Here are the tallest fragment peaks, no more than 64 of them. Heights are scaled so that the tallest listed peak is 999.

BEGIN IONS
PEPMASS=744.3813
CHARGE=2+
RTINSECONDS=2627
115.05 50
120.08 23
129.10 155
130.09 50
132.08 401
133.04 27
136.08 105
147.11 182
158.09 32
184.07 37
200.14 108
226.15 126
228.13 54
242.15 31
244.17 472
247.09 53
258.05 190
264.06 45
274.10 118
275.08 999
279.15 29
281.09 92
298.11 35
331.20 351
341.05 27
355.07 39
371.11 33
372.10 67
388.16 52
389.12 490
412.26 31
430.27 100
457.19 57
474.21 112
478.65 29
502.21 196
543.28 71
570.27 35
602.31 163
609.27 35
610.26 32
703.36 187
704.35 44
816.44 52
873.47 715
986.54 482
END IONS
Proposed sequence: NC(+57.02)NIIGITGDVSPK, 99%
Modifications: carbamidomethylation on C2
Calculated mass: 1486.7450 Da
Mass error: +2.1 ppm
Bond coverage: 11 of 13
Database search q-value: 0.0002
Protein match: Thioredoxin domain-containing protein (TPE_2389, S6A1R6)
Protein positions: 266-279
Order not shown by the fragments: N1-C2, G9-D10
Fragment annotation: {"b2": 275.08, "y9": 873.47, "b3": 389.12, "y2": 244.17, "y3": 331.20, "b4": 502.21, "b2-NH3": 258.05, "y7": 703.36, "y1": 147.11, "y6": 602.31, "y1-H2O": 129.10, "y2-H2O": 226.15, "a4": 474.21, "internal NI-CO": 200.14, "y4": 430.27, "b3-NH3": 372.10, "internal NI": 228.13, "a2": 247.09, "internal C(+57.02)NI": 388.16, "y8": 816.44, "y1-NH3": 130.09, "b3-H2O": 371.11, "y4-H2O": 412.26, "Imm-C(cam)": 133.04}

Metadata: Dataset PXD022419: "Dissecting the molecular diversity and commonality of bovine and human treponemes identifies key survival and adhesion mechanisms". Protein digestion was performed with trypsin. Mass spectrometer: Q Exactive.